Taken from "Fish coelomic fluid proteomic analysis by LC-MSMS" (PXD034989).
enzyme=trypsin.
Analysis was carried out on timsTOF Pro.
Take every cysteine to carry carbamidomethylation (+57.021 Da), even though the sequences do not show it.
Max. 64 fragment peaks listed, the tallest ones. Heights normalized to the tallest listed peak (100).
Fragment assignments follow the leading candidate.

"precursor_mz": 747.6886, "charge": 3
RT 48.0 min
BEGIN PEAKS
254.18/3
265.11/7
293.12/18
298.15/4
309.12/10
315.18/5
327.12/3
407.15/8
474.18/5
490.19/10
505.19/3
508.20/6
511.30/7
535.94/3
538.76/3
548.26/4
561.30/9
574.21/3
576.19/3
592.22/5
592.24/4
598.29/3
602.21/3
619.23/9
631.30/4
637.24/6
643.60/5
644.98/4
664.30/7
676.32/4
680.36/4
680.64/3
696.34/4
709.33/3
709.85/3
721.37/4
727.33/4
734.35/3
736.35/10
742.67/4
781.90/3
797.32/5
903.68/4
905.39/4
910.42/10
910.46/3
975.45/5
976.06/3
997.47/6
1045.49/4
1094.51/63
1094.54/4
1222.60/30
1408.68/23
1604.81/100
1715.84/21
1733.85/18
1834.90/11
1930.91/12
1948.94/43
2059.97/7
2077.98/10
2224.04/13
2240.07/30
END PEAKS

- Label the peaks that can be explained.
  265.11 = a2 | 293.12 = b2 | 315.18 = int WK | 407.15 = b3 | 474.18 = int ENTE | 490.19 = b4-H2O | 508.20 = b4 | 511.30 = int PVWK | 538.76 = y10-H2O²⁺ | 561.30 = y5 | 619.23 = b5-H2O | 637.24 = b5 | 676.32 = y6 | 696.34 = y12-NH3²⁺ | 910.42 = y8 | 997.47 = y9 | 1094.51 = y10 | 1222.60 = y11 | 1408.68 = y12 | 1604.81 = y14 | 1715.84 = y15-H2O | 1733.85 = y15 | 1834.90 = y16 | 1930.91 = y17-H2O | 1948.94 = y17 | 2059.97 = y18-H2O | 2077.98 = y18

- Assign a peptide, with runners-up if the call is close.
  YENTEPVWKPSYADGETVR
Certainty: 99%

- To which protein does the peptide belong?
  Sushi domain-containing protein (A0A8C1TPS5, Cyprinus carpio), residues 17 to 35.

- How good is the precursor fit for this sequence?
  Expected m/z 747.6868; deviation +2.4 ppm.

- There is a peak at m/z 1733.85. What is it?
  The peak at m/z 1733.85 comes from y15, that is, the last 15 residues (EPVWKPSYADGETVR), charge 1+.